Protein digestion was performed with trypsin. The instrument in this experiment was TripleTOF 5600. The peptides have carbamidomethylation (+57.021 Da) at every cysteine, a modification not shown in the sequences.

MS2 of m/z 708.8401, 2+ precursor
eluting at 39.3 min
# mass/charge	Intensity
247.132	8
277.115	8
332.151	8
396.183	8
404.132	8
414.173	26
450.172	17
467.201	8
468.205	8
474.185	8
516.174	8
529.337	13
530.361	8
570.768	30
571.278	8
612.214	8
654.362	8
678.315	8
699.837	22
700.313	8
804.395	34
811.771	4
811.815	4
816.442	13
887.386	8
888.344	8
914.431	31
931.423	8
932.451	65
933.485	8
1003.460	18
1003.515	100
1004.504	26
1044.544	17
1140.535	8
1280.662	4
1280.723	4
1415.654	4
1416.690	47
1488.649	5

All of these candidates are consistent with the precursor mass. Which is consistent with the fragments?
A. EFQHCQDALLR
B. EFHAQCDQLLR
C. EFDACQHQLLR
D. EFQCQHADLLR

B
Matching the b and y ions to the spectrum gives 1 for A, 5 for B, 3 for C and 1 for D.

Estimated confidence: confident
Assignments:
- b2, 277.12
- b3, 414.17
- b4-H2O, 467.20
- y4, 529.34
- y9²⁺, 570.77
- parent-NH3²⁺, 700.31
- y6, 804.40
- y7-H2O, 914.43
- y7, 932.45
- y9, 1140.54